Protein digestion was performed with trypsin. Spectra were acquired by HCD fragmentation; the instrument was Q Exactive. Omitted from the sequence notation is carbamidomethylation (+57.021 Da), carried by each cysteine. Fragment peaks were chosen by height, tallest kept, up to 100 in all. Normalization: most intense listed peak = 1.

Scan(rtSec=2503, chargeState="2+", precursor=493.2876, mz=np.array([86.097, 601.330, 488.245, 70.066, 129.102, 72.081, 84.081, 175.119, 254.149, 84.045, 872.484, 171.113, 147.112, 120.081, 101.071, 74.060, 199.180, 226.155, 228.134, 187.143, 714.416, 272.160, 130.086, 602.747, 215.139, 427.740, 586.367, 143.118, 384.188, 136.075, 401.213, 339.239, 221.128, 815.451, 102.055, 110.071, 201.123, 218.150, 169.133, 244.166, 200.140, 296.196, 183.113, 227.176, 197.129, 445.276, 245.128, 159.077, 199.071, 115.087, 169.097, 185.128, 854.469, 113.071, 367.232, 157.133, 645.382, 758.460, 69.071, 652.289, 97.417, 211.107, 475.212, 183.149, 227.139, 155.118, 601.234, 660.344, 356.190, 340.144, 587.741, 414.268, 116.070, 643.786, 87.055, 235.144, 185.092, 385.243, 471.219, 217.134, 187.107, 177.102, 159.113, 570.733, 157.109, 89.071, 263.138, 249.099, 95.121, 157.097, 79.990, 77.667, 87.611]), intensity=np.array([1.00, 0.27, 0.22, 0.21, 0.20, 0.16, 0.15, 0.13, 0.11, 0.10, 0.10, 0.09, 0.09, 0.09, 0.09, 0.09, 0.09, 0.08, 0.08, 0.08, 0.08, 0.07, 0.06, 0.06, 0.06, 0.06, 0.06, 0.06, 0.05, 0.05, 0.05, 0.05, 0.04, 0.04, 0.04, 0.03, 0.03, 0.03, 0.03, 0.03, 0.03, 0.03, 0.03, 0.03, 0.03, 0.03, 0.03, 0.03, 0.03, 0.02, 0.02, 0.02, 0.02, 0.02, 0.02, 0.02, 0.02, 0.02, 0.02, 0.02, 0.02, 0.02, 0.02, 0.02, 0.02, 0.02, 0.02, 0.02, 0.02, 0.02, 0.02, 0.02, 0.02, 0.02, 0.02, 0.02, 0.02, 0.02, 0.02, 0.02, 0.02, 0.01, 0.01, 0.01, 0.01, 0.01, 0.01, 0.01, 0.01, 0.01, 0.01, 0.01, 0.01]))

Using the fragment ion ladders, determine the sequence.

With a charge of 2+, the precursor at m/z 493.2876 amounts to 984.561 Da as a neutral molecule.

y ladder, read from the C-terminal end, beginning with water plus a proton (19.018):
y1 175.119: +156.101 = R
y3 401.213: +226.094 = a gap that could be E + P
y4 488.245: +87.032 = S
y5 601.330: +113.085 = L/I
y6 714.416: +113.086 = L/I
y7 815.451: +101.035 = T
y8 872.484: +57.033 = G
MH+ - last y ion: 113.08 = L/I

We read the b series from the N-terminus, starting from a proton (1.007):
b2 171.113: +170.106 = a gap that could be A + V, or G + L/I
b3 272.160: +101.047 = T
b4 385.243: +113.083 = L/I

Putting the steps together: LGTLLS<gap 226.094>R. This is not a full sequence. Mass does not tell L from I, so L stands for either.

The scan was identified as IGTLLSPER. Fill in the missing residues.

- PE: calculated 226.095, observed 226.094
Peptide mass: 984.560 Da (calculated).

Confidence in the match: 99%
Labelled peaks:
  175.119 y1
  401.213 y3
  488.245 y4
  601.330 y5
  714.416 y6
  815.451 y7
  872.484 y8
  171.113 b2
  272.160 b3
  385.243 b4
  157.109 y1-H2O
  384.188 y3-NH3
  471.219 y4-NH3
  854.469 y8-H2O
  427.740 y8-H2O²⁺
  254.149 b3-H2O
  367.232 b4-H2O
  143.118 a2
  244.166 a3
  157.097 internal SP-CO
  159.077 internal GT
  183.113 internal LS-H2O
  185.092 internal SP
  187.143 internal TL-CO
  197.129 internal TL-H2O
  199.180 internal LL-CO
  201.123 internal LS
  215.139 internal TL
  227.176 internal LL
  70.066 imm(P)
  74.060 imm(T)
  84.045 imm(E-H2O)
  86.097 imm(L/I)
  102.055 imm(E)